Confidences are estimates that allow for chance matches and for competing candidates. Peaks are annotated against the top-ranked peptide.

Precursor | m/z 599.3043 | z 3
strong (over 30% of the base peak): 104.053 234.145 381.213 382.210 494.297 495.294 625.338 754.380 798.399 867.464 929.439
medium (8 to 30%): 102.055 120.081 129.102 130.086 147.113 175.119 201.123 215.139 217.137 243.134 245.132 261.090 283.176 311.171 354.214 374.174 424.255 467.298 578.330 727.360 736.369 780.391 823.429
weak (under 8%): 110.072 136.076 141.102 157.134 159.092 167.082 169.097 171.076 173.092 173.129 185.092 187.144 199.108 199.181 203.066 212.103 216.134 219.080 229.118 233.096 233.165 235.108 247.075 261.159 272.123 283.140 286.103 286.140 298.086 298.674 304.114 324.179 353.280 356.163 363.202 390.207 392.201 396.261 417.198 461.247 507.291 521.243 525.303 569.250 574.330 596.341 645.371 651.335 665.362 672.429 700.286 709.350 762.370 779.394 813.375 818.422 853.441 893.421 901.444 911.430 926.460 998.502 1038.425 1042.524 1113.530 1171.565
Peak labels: y1 = 147.113; y2 = 234.145; y3 = 381.213; y4 = 494.297; y5 = 625.338; y6 = 754.380; y7 = 867.464; y8 = 998.502; y9 = 1113.530; b2 = 169.097; b4 = 283.140; b5 = 382.210; b6 = 495.294; b7 = 596.341; b9 = 798.399; b10 = 929.439; b11 = 1042.524; b12 = 1171.565; y1-H2O = 129.102; y1-NH3 = 130.086; y2-H2O = 216.134; y3-H2O = 363.202; y6-H2O = 736.369; b7-H2O = 578.330; b8-H2O = 665.362; b9-H2O = 780.391; b10-H2O = 911.430; a2 = 141.102; a5 = 354.214; a6 = 467.298; a10 = 901.444; IT-CO internal = 187.144; SD internal = 203.066; PGG internal = 212.103; IT internal = 215.139; MI-CO internal = 217.137; DM-CO internal = 219.080; EM-CO internal = 233.096; IF-CO internal = 233.165; FS internal = 235.108; IE internal = 243.134; MI internal = 245.132; DM internal = 247.075; EM internal = 261.090; IF internal = 261.159; TSD-H2O internal = 286.103; TSD internal = 304.114; PGGV internal = 311.171; MIE-H2O internal = 356.163; MIE internal = 374.174; MIF internal = 392.201; ITSD internal = 417.198; PGGVI internal = 424.255; EMIF internal = 521.243; PGGVIT internal = 525.303; immonium E = 102.055; immonium M = 104.053; immonium F = 120.081
Suggested sequence: APGGVITSDMIEMIFSK
Confidence: 0.99
Modifications: none
Organism: Homo sapiens
Order not shown by the fragments: A1-P2

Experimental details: The biological source of the sample is Homo sapiens. The sample: material: bladder tissue; method: LC-MS/MS, Q Exactive HF. Precursors were fragmented using HCD.